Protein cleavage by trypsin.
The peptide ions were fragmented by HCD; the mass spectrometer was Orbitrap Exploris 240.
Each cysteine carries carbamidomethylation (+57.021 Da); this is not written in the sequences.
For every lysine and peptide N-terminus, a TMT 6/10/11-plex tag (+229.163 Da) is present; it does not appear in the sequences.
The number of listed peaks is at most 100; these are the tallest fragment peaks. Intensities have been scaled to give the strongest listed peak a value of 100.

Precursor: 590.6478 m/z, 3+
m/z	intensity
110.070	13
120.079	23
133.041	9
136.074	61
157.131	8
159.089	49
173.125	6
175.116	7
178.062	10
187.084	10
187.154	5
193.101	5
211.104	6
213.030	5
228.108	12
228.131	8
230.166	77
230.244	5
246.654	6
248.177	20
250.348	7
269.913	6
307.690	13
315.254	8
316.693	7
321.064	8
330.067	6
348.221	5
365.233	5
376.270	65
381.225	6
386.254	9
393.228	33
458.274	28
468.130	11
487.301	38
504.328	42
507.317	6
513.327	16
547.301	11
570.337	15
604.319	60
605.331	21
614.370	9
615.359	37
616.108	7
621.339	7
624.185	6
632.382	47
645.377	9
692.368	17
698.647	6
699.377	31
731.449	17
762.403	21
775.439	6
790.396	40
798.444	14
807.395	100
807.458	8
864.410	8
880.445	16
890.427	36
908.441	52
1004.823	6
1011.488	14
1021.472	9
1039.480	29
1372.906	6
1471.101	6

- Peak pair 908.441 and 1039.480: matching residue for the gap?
  The residue matching the gap of 131.039 is methionine (M), residue mass 131.040.

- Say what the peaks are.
  376.27 y_1 +K, 504.33 y_2 +Q, 632.38 y_3 +Q, 316.69 y_3²⁺, 731.45 y_4 +V, 458.27 b_2 +LD, 692.37 b_4 +FS, 807.40 b_5 +D, 908.44 b_6 +T, 1039.48 b_7 +M, 487.30 y_2-NH3, 614.37 y_3-H2O, 615.36 y_3-NH3, 890.43 b_6-H2O, 1021.47 b_7-H2O, 315.25 a_1, 880.45 a_6, 1011.49 a_7, 120.08 F immonium, 230.17 cleaved tag

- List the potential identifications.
  LDFSDTMVQQK 0.99

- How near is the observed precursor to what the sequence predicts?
  Calculated m/z: 590.6551; error: -12.4 ppm.

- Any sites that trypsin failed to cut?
  Missed cleavages: none.